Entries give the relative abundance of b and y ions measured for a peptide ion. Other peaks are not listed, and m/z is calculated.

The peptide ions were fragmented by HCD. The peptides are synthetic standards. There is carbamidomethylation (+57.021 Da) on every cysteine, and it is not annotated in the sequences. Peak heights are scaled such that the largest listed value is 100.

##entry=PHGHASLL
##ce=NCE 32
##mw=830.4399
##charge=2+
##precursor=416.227
       m/e       Int. annotation
--------------------------------
   294.138        100       b6++
   587.268         59         b6
   429.199         44         b4
   132.102         39         y1
   250.622         39       b5++
   235.119         36         b2
   245.186         24         y2
   215.103         22       b4++
   500.236         20         b5
   700.353         12         b7
   734.394         12         y7
   350.680          9       b7++
   292.140          7         b3
   597.336          6         y6
   540.314          5         y5
   367.701          4       y7++

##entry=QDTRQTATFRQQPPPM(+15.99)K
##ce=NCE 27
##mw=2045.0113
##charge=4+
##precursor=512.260
       m/e       Int. annotation
--------------------------------
   623.324        100      y10++
   658.843         43      y11++
   601.649         34     y15+++
   639.992         32     y16+++
   585.307         30         y5
   488.254         25         y4
   572.800         23       y9++
   293.157         11       y5++
   709.366         11      y12++
   147.113          9         y1
   391.201          9         y3
   731.363          9      b12++
   501.242          7         b4
   667.334          7      b11++
   244.093          5         b2
   365.678          5       b6++
   633.976          5     b16+++
   487.911          2     b12+++
   567.967          2     y14+++

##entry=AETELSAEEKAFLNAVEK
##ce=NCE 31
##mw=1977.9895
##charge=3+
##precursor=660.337
       m/e       Int. annotation
--------------------------------
   201.087        100         b2
   889.962         83      y16++
   718.375         76      y13++
   774.917         69      y14++
   891.493         45         y8
   839.438         35      y15++
   147.113         34         y1
   276.155         32         y2
   820.456         29         y7
   674.859         27      y12++
   673.388         22         y6
   560.304         19         y5
   302.135         18         b3
   446.261         14         y4
   375.224         12         y3
  1019.588         12         y9
  1148.631         12        y10
   574.819         10      y10++
   639.340         10      y11++
   510.298          8       y9++
  1277.674          6        y11
  1435.743          6        y13
   431.177          5         b4
   852.428          4      b16++
   954.483          4      y17++
  1348.711          4        y12
   544.261          2         b5
   710.354          2      b13++
  1088.511          1        b10

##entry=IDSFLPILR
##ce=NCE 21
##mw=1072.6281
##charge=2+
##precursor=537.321
       m/e       Int. annotation
--------------------------------
   498.340        100         y4
   845.524         62         y7
   229.118         43         b2
   611.424         35         y5
   463.219         21         b4
   960.551         21         y8
   576.303         19         b5
   758.492         16         y6
   316.150         12         b3
   423.266          6       y7++
   175.119          2         y1
   288.203          1         y2
   306.216          1       y5++
   401.287          1         y3

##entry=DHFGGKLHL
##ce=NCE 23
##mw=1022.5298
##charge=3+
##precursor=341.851
       m/e       Int. annotation
--------------------------------
   253.093        100         b2
   446.725         92       b8++
   386.229         52       y7++
   132.102         48         y1
   382.245         32         y3
   400.162         25         b3
   514.204         18         b5
   269.161         17         y2
   454.759         16       y8++
   624.383         15         y6
   312.695         13       y6++
   457.183          9         b4
   567.361          7         y5
   284.184          6       y5++
   255.674          3       y4++
   510.340          3         y4
   321.653          2       b6++
   378.195          2       b7++
   642.299          2         b6
   755.383          1         b7